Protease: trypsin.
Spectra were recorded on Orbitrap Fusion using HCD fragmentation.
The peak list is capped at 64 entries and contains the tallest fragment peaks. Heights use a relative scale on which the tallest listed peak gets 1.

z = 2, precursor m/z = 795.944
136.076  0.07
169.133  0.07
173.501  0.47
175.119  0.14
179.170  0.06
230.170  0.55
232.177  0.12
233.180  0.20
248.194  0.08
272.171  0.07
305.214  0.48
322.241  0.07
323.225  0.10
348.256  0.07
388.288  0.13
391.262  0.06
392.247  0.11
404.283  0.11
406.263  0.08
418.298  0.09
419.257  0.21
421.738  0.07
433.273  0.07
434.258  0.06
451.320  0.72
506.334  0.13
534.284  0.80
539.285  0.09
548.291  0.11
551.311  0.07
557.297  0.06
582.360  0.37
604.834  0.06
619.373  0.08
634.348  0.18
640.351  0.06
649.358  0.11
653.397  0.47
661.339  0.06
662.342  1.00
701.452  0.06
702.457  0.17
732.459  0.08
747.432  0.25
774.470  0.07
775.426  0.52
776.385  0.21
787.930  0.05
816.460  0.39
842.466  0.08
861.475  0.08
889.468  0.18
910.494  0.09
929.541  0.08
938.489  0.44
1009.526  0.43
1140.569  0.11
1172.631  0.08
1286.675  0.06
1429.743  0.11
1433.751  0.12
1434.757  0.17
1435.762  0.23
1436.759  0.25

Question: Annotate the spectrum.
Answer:
b3	662.342
b2	534.284
y1	451.320
b4	775.426
whole tag	305.214
y3	653.397
b5	938.489
b6	1009.526
y4	816.460
y2	582.360
a4	747.432
b1	419.257
a3	634.348
b7	1140.569
a5	910.494
y7	1172.631
y5	929.541
immonium Y	136.076
a1	391.262

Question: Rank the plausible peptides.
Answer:
- (+304.21)-NDQIYAMK(+304.21) (prob. 99%)

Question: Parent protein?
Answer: Protein kinase C zeta type (Prkcz, P09217), residues 274 to 281.